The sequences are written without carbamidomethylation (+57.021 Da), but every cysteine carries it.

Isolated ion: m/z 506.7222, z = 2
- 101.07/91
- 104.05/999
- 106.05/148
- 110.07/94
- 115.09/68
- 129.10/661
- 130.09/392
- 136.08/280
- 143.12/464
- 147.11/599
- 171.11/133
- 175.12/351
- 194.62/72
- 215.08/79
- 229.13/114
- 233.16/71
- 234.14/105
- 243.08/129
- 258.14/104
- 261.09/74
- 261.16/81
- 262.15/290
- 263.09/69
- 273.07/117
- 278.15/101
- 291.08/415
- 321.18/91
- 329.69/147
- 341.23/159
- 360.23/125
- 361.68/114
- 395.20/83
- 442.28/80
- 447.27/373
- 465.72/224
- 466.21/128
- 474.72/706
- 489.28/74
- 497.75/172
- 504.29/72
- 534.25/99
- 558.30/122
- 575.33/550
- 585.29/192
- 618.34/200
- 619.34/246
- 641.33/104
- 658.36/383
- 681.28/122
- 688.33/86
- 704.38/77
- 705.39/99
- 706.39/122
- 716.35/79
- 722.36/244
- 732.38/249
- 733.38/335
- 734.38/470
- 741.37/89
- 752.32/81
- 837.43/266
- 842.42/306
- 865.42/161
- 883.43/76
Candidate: (+27.99)-MMM(+15.99)QSGRK (confidence 80%)
Measured neutral mass: 1011.430 Da
Peak annotations: {"101.07": "immonium Q", "104.05": "immonium M", "129.10": "y1-H2O", "130.09": "y1-NH3", "147.11": "y1", "263.09": "a2", "273.07": "b2-H2O", "291.08": "b2", "329.69": "y6-CH4SO 2+", "360.23": "y3", "361.68": "y6 2+", "474.72": "precursor-CH4SO 2+", "558.30": "y5-NH3", "575.33": "y5", "658.36": "y6-CH4SO", "722.36": "y6"}

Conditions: Species sampled: Mus musculus. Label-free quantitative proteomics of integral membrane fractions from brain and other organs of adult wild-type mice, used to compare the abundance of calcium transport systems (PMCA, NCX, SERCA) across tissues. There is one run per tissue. Experimental condition: genotype: wild type; material: skeletal muscle; extract: integral membrane fraction (carbonate-extracted); time: adult. Protein digestion was performed with trypsin.